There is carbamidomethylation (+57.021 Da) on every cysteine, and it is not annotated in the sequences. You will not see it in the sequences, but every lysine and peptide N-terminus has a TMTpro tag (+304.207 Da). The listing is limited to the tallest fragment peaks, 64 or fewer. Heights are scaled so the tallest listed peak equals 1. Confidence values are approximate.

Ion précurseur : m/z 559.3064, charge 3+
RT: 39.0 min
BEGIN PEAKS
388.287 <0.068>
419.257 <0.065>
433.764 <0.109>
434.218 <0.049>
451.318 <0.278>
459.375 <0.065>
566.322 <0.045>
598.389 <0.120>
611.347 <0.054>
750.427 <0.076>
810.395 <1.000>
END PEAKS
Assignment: NFEDVRCK 0.99
PTMs: only the fixed ones; Molecular formula: C60[13C]14H120N16[15N]4O21S; Cleavages seen: 5 of 7; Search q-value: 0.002; Source protein: Transmembrane protein 9B (TMEM9B, Q9NQ34); Protein positions: 36-43; Taxon: Homo sapiens; Order taken from the database: E3-D4, V5-R6
Peak annotations: 451.318 [y1 +K], 611.347 [y2 +C], 433.764 [y4^2 +VR], 419.257 [b1 +N], 566.322 [b2 +F], 810.395 [b4 +ED], 750.427 [y3-17]

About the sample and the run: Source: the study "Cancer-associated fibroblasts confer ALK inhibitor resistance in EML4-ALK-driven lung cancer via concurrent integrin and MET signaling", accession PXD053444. Source organism: Homo sapiens. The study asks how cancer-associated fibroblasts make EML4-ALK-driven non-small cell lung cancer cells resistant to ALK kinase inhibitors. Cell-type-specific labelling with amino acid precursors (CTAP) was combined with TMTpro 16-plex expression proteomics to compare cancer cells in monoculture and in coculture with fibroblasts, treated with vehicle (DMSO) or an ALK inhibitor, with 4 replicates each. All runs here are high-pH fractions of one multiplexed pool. Recorded for this sample: run type: fraction series; extract: whole proteome (no phospho-enrichment); tmt channels: vehicle (DMSO) or ALK inhibitor (AL1), monoculture or coculture with fibroblasts, 4 replicates each; fraction: 15. For digestion, trypsin was used. Spectra from Q Exactive.